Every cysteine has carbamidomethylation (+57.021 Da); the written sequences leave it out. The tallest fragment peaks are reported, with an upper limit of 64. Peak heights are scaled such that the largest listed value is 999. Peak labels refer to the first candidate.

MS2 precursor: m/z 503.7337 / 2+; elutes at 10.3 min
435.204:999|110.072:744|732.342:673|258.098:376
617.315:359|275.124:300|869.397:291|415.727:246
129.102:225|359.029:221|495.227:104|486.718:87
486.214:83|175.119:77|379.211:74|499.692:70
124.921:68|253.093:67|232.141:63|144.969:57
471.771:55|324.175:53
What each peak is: y1 +R 175.119, y2 +G 232.141, y3 +F 379.211, y5 +TH 617.315, y6 +D 732.342, y7 +H 869.397, y7^2 435.204, b2 +HH 275.124, parent-NH3^2 495.227, internal-HD 253.093, imm(H) 110.072
Candidates:
1. HHDTHFGR | confident, 99%
Mods: none | Elemental formula: C43H59N17O12 | Monoisotopic mass: 1005.4529 Da | Error: -0.1 ppm | Protein's organism: Homo sapiens

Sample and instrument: Source organism: Homo sapiens. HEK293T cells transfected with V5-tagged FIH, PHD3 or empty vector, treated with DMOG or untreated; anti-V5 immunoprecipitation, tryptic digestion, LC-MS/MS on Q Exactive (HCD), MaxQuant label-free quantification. Experimental condition: strain: HEK293T; medium: DMEM with 10% fetal calf serum and 2 mM glutamine; method: Q Exactive, HCD, label-free. Enzymatic digestion was performed using trypsin. Acquired with HCD fragmentation.